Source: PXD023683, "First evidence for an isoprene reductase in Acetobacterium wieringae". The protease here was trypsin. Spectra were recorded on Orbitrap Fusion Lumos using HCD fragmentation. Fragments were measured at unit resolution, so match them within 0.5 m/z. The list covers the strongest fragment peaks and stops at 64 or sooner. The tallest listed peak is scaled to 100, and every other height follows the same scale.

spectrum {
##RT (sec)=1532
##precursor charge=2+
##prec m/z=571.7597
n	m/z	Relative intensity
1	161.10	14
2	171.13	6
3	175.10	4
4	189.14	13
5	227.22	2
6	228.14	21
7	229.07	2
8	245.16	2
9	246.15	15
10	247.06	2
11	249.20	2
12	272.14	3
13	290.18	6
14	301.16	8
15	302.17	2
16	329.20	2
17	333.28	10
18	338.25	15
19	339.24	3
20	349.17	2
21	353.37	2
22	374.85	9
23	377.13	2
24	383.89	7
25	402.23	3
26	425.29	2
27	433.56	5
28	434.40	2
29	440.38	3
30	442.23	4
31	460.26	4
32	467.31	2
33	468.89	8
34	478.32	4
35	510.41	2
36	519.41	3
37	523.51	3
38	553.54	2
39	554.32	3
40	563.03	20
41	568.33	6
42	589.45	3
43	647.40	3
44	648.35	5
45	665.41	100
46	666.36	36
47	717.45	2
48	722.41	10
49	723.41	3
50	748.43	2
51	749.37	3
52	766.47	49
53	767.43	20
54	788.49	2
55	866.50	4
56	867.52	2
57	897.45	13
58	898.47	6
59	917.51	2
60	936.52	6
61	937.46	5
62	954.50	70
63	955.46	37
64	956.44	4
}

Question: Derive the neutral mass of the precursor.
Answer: The expression (m/z − 1.00728) × 2 evaluates to 1141.505 Da.

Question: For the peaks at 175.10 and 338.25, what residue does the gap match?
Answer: Measured gap 163.15 versus residue mass 163.06: a match to tyrosine (Y).

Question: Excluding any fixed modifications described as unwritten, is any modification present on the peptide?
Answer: Negative.

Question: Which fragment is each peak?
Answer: 175.10 = y1, 338.25 = y2, 467.31 = y3, 568.33 = y4, 665.41 = y5, 333.28 = y5++, 766.47 = y6, 383.89 = y6++, 897.45 = y7, 954.50 = y8, 189.14 = b2, 246.15 = b3, 377.13 = b4, 478.32 = b5, 647.40 = y5-H2O, 748.43 = y6-H2O, 749.37 = y6-NH3, 374.85 = y6-H2O++, 936.52 = y8-H2O, 468.89 = y8-H2O++, 171.13 = b2-H2O, 228.14 = b3-H2O, 460.26 = b5-H2O, 161.10 = a2, 349.17 = a4, 563.03 = prec-H2O++, 666.36 = y5 isotope, 767.43 = y6 isotope, 898.47 = y7 isotope, 955.46 = y8 isotope

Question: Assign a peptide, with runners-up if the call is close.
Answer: STGMTPTEYR
Est. probability: 99%
Alternatives: -